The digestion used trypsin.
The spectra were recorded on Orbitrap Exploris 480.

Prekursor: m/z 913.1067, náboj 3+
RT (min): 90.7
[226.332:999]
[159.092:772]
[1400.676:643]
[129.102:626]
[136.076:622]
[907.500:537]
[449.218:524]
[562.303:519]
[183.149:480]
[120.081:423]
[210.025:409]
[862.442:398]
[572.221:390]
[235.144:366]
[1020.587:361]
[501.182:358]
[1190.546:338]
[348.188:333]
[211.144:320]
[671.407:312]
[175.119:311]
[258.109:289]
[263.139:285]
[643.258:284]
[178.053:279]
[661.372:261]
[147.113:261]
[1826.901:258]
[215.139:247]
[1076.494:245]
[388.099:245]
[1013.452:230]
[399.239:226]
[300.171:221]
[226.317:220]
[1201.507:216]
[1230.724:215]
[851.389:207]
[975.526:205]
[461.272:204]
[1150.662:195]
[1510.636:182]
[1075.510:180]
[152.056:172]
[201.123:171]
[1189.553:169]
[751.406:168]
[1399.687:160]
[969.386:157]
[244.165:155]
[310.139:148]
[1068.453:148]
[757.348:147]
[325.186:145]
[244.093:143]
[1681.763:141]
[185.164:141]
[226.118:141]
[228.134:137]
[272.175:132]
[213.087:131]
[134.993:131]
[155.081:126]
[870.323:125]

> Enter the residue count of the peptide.
22 residues in total.

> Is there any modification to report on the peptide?
Modified: yes (carbamidomethylation on C14).

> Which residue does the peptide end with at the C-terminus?
K = lysine.

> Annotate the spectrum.
y1 = 147.113, y3 = 348.188, y4 = 461.272, y6 = 671.407, y9 = 1075.510, y10 = 1189.553, y12 = 1399.687, b2 = 263.139, b3 = 449.218, b4 = 562.303, b5 = 661.372, y1-H2O = 129.102, a2 = 235.144, int PLN = 325.186, int VWL = 399.239, Y immonium = 136.076, W immonium = 159.092

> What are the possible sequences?
YVWLVYEQEQPLNC[+57.0215]DEPILSNK (99%)

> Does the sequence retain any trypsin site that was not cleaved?
No missed sites.

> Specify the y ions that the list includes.
y1, y3, y4, y6, y9, y10 and y12.

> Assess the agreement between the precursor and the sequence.
The calculated value is m/z 913.1108, and the resulting error is -4.5 ppm.